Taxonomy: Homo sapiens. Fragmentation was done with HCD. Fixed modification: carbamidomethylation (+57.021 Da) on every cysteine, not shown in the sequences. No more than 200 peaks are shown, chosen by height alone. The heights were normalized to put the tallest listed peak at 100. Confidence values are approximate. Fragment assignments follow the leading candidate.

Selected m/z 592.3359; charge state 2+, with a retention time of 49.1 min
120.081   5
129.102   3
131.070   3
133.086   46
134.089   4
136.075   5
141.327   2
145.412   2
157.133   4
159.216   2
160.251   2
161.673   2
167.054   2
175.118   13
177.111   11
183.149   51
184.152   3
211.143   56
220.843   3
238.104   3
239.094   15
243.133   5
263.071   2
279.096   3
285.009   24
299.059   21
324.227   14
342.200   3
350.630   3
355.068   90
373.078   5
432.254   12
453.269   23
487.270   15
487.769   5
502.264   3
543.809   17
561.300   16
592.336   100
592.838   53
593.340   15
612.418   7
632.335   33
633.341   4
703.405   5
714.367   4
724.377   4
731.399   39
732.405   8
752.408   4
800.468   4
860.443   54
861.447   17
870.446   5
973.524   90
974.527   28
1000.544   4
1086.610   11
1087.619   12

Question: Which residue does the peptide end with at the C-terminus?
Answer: That is arginine (R).

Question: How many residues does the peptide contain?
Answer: 10 amino acid residues.

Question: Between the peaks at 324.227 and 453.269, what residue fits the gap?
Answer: That is a gap of 129.042, so it matches glutamate (E) (residue mass 129.043).

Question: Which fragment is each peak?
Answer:
y1	175.118
y3	432.254
y4	561.300
y5	632.335
y6	731.399
y7	860.443
y8	973.524
y8(2+)	487.270
y9	1086.610
y9(2+)	543.809
b2	211.143
b3	324.227
b4	453.269
b7	752.408
y6-NH3	714.367
a2	183.149
precursor(2+)	592.336
internal LE	243.133
internal LEV	342.200
a2 13C	184.152
y8(2+) 13C	487.769
precursor(2+) 13C	592.838
precursor(2+) 13C2	593.340
y5 13C	633.341
y6 13C	732.405
y7 13C	861.447
y8 13C	974.527
y9 13C	1087.619

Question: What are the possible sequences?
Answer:
* PLLEVAEKER	0.99

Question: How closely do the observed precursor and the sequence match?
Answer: Theory gives m/z 592.3377; the error is then -3.0 ppm.

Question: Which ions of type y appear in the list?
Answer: y1, y3, y4, y5, y6, y7, y8 and y9.